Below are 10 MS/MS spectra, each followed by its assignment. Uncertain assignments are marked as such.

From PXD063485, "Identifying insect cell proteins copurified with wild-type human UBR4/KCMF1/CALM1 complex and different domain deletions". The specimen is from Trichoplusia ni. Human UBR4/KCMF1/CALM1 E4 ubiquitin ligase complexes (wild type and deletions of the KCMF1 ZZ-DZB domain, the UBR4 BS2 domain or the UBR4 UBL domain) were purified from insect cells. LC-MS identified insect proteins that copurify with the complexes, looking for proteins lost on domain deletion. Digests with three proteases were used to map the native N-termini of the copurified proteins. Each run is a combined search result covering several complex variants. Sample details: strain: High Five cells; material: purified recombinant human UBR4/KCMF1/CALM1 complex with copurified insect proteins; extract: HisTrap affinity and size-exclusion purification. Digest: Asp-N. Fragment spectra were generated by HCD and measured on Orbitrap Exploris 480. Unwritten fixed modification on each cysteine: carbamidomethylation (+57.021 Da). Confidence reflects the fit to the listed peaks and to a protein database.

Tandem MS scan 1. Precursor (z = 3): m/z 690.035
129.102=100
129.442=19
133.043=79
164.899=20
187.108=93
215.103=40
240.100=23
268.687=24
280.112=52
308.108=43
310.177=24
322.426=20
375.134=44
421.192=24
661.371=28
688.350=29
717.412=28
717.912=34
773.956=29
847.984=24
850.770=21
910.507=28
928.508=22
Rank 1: DVCFLITVRPTQGIGTKY, probability 90%
Theoretical neutral mass: 2067.0823 Da | Backbone bonds with an ion: 5 of 17 | Protein's organism: Trichoplusia ni
Peak identities: 133.043 [Imm-C(cam)], 187.108 [a2], 215.103 [b2], 310.177 [y2], 375.134 [b3], 421.192 [int CFL], 717.412 [y13^2+], 717.912 [y13^2+ isotope], 773.956 [y14^2+]

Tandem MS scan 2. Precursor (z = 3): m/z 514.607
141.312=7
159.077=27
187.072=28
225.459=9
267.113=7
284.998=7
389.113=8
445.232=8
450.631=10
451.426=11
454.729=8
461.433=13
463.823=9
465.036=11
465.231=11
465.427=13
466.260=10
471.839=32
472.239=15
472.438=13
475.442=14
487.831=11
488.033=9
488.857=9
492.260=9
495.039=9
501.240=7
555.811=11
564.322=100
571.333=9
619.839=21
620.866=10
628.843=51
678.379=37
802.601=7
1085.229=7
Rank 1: DAVEPVLRLMQRD, probability 90%
Theoretical neutral mass: 1540.8032 Da | Backbone bonds with an ion: 4 of 12 | Protein's organism: Trichoplusia ni
Peak identities: 159.077 [a2], 187.072 [b2], 466.260 [y7^2+], 555.811 [y9-17^2+], 564.322 [y9^2+], 619.839 [y10-18^2+], 628.843 [y10^2+], 678.379 [y11^2+]

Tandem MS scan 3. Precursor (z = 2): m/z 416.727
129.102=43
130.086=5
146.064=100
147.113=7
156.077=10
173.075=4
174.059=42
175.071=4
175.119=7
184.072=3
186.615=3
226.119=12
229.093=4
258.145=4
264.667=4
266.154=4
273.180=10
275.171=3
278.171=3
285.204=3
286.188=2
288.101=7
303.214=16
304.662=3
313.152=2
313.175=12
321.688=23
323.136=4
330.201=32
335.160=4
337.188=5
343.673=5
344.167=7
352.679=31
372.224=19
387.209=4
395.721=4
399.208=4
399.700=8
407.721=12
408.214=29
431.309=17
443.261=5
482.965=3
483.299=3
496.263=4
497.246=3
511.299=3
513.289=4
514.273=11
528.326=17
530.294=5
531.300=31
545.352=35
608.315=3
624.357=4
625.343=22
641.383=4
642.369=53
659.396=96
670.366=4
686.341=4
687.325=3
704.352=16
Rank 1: no confident match

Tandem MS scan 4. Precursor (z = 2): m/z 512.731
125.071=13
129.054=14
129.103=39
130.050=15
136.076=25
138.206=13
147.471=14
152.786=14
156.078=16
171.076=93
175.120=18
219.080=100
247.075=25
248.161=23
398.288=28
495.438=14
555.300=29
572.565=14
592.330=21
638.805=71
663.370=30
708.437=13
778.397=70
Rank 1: DMDASGSITK, probability 90%
Theoretical neutral mass: 1023.4543 Da | Backbone bonds with an ion: 4 of 9 | Protein's organism: Trichoplusia ni
Peak identities: 129.103 [y1-18], 219.080 [a2], 247.075 [b2], 248.161 [y2], 592.330 [y6], 663.370 [y7], 778.397 [y8]

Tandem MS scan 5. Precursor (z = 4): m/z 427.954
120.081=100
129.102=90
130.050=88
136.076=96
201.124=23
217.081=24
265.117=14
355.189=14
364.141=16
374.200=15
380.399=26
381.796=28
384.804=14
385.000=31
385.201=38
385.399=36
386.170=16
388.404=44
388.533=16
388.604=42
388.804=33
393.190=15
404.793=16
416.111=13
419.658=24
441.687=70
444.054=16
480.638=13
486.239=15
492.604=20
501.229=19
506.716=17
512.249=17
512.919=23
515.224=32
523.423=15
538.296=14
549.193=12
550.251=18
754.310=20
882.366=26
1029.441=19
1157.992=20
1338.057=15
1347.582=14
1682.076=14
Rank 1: DEHRSEQFLKEYQ, probability 85%
Theoretical neutral mass: 1707.7853 Da | Backbone bonds with an ion: 3 of 12 | Protein's organism: Trichoplusia ni
Peak identities: 120.081 [Imm-F], 130.050 [y1-17], 136.076 [Imm-Y], 217.081 [a2], 441.687 [b7^2+], 506.716 [b8-17^2+], 515.224 [b8^2+], 550.251 [y4-17], 754.310 [b6], 882.366 [b7], 1029.441 [b8]

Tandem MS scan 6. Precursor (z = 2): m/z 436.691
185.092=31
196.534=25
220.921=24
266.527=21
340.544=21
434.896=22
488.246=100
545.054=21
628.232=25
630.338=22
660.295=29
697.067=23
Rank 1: DPGDPDRT, probability 80%
Peak identities: 185.092 [a2], 488.246 [y4], 660.295 [y6]

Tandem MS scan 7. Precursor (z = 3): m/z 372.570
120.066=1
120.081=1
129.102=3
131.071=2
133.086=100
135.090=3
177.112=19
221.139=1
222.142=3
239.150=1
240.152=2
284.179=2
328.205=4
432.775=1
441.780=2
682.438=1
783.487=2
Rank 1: no reliable match

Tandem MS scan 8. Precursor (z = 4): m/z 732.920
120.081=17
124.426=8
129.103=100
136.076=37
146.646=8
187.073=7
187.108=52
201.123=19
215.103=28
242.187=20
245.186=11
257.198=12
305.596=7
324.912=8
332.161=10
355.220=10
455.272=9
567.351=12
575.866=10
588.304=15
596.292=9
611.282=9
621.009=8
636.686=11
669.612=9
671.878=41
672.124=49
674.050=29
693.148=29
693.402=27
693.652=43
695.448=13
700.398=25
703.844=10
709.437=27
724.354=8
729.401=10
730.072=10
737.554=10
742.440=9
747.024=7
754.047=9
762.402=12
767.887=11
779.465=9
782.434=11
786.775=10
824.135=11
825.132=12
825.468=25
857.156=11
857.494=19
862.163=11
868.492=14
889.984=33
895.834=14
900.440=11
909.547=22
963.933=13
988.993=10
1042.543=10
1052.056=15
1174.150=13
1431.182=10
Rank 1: DVIKKPLDIKKIMNRIEDGKYADIL, probability 90%
Theoretical neutral mass: 2927.6518 Da | Backbone bonds with an ion: 7 of 24 | Protein's organism: Trichoplusia ni
Peak identities: 136.076 [Imm-Y], 187.108 [a2], 215.103 [b2], 245.186 [y2], 455.272 [b8^2+], 567.351 [b5-17], 575.866 [b10^2+], 674.050 [y17^3+], 695.448 [int PLDIKK], 762.402 [y7-17], 782.434 [y20^3+], 825.132 [y21^3+], 825.468 [y21^3+ isotope], 857.156 [b22^3+], 857.494 [b22^3+ isotope], 889.984 [y15^2+], 909.547 [b8]

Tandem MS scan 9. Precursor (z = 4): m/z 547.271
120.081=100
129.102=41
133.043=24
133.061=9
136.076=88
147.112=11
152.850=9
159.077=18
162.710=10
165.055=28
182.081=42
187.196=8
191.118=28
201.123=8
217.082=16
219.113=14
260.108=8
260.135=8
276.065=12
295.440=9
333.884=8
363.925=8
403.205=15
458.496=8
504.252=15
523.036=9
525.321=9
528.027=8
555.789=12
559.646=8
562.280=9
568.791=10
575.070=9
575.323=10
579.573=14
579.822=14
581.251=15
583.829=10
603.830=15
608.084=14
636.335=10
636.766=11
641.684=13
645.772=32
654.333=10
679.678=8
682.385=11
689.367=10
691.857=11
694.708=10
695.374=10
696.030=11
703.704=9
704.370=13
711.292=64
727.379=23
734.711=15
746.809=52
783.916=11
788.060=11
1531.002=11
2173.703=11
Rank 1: no peptide assigned

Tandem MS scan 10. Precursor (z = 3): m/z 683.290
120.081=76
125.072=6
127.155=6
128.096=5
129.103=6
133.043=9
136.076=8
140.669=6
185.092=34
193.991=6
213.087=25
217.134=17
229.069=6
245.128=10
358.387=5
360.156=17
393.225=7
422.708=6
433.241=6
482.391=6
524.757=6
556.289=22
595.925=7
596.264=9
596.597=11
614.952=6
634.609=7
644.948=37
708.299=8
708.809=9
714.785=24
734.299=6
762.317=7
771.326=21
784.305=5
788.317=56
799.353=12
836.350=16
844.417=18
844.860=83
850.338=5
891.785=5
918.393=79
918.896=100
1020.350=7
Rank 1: no reliable match